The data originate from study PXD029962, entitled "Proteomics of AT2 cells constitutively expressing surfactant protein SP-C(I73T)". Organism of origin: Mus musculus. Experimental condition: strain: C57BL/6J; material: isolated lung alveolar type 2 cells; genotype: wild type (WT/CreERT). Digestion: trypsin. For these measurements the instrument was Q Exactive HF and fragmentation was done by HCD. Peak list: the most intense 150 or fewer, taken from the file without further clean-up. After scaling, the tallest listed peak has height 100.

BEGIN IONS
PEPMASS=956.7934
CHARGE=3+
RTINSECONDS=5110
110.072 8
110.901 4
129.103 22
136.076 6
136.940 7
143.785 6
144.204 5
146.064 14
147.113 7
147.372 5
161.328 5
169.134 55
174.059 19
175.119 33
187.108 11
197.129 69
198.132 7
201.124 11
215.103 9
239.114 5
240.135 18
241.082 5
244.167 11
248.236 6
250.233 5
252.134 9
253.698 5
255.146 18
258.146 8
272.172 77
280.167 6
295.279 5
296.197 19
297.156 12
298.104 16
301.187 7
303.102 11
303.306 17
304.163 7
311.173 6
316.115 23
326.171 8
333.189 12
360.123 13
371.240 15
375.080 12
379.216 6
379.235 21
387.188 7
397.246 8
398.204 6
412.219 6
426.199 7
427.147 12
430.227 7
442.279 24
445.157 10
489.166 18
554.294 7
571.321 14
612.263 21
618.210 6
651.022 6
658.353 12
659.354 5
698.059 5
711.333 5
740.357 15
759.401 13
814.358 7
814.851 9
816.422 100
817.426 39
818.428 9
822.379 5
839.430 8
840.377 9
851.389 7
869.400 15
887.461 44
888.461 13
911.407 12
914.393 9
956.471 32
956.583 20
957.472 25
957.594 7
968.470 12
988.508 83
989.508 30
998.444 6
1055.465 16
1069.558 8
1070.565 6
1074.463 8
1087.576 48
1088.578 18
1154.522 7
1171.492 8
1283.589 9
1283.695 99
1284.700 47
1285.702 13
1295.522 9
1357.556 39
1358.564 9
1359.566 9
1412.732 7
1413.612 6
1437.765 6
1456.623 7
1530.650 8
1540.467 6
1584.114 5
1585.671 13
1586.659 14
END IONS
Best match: [Acetyl]-MEGEEKPAQEADVEPVVTAGTSEAVPR
Posterior probability: 0.99
Mods: acetylation on the N-terminus | Monoisotopic mass: 2867.3495 Da | Precursor error: +3.1 ppm | Backbone bonds with an ion: 21 of 26 | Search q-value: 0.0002 | Order not fixed by the main ion series: K6-A8, Q9-E10, A11-D12, P15-V16
Fragment annotation:
mz,ion
146.064,a1
169.134,internal PV-CO
174.059,b1
175.119,y1
187.108,internal DV-CO
197.129,internal PV
198.132,internal PV M+1
201.124,internal VT
215.103,internal DV
240.135,internal EK-H2O
255.146,y2-NH3
258.146,internal EK
272.172,y2
296.197,internal PVV
297.156,internal PAQ
298.104,internal EGE-H2O
303.102,b2
316.115,internal EGE
326.171,internal VEP
360.123,b3
371.240,y3
387.188,internal EEK
397.246,internal PVVT
426.199,internal PAQE
442.279,y4
445.157,internal EGEE
489.166,b4
554.294,y5-NH3
571.321,y5
612.263,internal PAQEAD
618.210,b5
658.353,y6
659.354,y6 M+1
759.401,y7
816.422,y8
817.426,y8 M+1
818.428,y8 M+2
887.461,y9
888.461,y9 M+1
914.393,b8
988.508,y10
989.508,y10 M+1
1069.558,y11-H2O
1070.565,y11-H2O M+1
1087.576,y11
1088.578,y11 M+1
1171.492,b10
1283.695,y13
1284.700,y13 M+1
1285.702,y13 M+2
1357.556,b12
1358.564,b12 M+1
1359.566,b12 M+2
1412.732,y14
1456.623,b13
1585.671,b14